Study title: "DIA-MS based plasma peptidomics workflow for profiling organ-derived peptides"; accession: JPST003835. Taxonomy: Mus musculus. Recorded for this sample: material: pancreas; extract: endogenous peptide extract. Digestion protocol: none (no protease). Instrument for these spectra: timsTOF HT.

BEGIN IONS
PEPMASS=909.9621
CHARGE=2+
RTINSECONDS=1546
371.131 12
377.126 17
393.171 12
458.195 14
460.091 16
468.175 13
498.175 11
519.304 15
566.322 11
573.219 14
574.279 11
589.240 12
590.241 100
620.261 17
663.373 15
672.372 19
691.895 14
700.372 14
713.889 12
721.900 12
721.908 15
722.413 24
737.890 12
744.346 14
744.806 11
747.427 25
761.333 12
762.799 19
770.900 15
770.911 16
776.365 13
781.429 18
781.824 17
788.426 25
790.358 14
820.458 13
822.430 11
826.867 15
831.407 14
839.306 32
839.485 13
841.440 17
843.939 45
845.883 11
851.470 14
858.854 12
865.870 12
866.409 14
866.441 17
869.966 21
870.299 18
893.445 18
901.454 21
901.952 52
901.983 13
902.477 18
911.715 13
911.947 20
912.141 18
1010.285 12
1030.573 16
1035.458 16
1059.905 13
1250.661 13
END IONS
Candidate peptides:
1. PVTTFKNLQTVNVDEN	high
Formula: C79H127N21O28; Theoretical neutral mass: 1817.9159 Da; Matched intensity: 28%; Cleavages seen: 6 of 15; Measured neutral mass: 1817.910 Da; Residues whose order the peaks leave open: P1-N7, L8-Q9, T10-V11, D14-E15
Marked peaks: 377.126: y3; 590.241: y5; 790.358: y7; 788.426: b7; 672.372: b12^2+; 721.900: b13^2+; 843.939: b15^2+; 458.195: y4-H2O; 573.219: y5-NH3; 663.373: b12-H2O^2+; 770.900: b14-NH3^2+; 901.454: prec-NH3^2+